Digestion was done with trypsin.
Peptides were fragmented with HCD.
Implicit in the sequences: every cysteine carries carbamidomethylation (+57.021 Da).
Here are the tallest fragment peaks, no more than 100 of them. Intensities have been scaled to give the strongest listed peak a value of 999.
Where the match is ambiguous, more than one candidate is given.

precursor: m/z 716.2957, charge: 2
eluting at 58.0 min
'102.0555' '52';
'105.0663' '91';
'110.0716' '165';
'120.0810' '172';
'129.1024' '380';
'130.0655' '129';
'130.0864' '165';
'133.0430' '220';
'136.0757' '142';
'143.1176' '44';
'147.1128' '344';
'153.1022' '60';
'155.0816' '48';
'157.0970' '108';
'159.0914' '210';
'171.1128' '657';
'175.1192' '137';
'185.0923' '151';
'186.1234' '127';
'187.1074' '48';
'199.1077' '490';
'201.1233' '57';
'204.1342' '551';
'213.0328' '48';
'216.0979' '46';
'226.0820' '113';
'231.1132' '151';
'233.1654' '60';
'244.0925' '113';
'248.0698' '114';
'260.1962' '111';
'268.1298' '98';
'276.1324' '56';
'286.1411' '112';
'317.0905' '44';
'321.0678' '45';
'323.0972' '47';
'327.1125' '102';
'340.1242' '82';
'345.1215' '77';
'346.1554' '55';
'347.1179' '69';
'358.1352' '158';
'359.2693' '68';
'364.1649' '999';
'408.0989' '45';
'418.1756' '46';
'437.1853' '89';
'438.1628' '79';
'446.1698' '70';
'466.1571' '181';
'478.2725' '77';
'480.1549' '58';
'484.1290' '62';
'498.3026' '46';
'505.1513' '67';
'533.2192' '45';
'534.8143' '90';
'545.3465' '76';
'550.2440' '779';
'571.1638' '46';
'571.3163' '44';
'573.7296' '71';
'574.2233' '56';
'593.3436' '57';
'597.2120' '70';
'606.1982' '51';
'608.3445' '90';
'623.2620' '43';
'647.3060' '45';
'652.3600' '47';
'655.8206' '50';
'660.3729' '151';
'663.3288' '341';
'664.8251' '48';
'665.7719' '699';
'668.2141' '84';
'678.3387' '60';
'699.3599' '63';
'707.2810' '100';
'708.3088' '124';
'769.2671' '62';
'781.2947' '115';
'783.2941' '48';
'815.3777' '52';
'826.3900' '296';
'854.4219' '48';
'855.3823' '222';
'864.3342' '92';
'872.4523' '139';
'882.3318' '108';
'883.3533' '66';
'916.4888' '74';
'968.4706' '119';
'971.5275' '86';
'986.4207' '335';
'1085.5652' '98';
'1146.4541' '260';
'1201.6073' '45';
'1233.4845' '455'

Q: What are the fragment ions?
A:
  147.1128 y1 +K
  204.1342 y2 +G
  364.1649 y3 +C
  550.2440 y4 +W
  663.3288 y5 +L
  826.3900 y6 +Y
  986.4207 y7 +C
  1146.4541 y8 +C
  573.7296 y8^2
  1233.4845 y9 +S
  665.7719 y10^2 +P
  199.1077 b2 +TP
  286.1411 b3 +S
  446.1698 b4 +C
  606.1982 b5 +C
  769.2671 b6 +Y
  129.1024 y1-H2O
  130.0864 y1-NH3
  186.1234 y2-H2O
  187.1074 y2-NH3
  346.1554 y3-H2O
  533.2192 y4-NH3
  268.1298 b3-H2O
  864.3342 b7-H2O
  171.1128 a2
  418.1756 a4
  157.0970 internal PS-CO
  185.0923 internal PS
  248.0698 internal SC
  321.0678 internal CC
  327.1125 internal PSC-H2O
  345.1215 internal PSC
  347.1179 internal WC
  408.0989 internal SCC
  437.1853 internal CYL
  484.1290 internal CCY
  505.1513 internal PSCC
  571.1638 internal SCCY
  597.2120 internal CCYL
  623.2620 internal CYLW
  668.2141 internal PSCCY
  133.0430 immonium C(cam)
  136.0757 immonium Y
  159.0914 immonium W

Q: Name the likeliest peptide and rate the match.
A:
  TPSCCYLWCGK | very strong, 99%

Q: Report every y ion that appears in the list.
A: y1, y2, y3, y4, y5, y6, y7, y8, y9 and y10.